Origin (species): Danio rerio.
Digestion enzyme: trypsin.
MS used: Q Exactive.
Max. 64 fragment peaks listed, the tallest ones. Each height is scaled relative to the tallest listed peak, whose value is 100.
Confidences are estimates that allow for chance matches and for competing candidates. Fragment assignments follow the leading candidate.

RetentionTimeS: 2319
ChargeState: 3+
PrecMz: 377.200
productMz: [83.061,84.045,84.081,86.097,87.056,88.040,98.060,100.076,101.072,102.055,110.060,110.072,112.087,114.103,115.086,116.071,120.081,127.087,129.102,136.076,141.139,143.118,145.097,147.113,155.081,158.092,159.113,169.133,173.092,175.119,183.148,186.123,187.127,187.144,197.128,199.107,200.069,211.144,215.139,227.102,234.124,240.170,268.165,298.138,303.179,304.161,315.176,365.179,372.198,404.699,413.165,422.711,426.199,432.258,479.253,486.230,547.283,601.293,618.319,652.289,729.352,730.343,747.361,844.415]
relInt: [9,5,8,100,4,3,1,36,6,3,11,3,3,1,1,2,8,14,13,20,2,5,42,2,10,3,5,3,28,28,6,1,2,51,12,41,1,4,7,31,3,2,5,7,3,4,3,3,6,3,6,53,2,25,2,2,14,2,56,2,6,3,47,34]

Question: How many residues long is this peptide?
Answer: 10 residues in total.

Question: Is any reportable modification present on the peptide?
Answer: None to report.

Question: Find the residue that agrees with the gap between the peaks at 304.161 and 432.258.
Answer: The peaks are 128.097 apart, matching lysine (K) with residue mass 128.095.

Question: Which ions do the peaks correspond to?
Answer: 175.119 is y1+ +R, 304.161 is y2+ +E, 432.258 is y3+ +K, 547.283 is y4+ +D, 618.319 is y5+ +A, 747.361 is y6+ +E, 844.415 is y7+ +P, 422.711 is y7++, 479.253 is y8++ +L, 173.092 is b2+ +AT, 158.092 is y1-NH3+, 601.293 is y5-NH3+, 729.352 is y6-H2O+, 365.179 is y6-H2O++, 155.081 is b2-H2O+, 268.165 is b3-H2O+, 145.097 is a2+, 183.148 is int. LP-CO, 187.144 is int. TL-CO, 197.128 is int. TL-H2O, 199.107 is int. PE-CO, 211.144 is int. LP, 215.139 is int. TL, 227.102 is int. PE, 298.138 is int. PEA, 413.165 is int. PEAD, 84.045 is immonium E-H2O, 84.081 is immonium K-NH3, 86.097 is immonium L/I, 88.040 is immonium D, 102.055 is immonium E, 112.087 is immonium R-NH3

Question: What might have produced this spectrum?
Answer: ATLPEADKER
Assignment confidence: 99%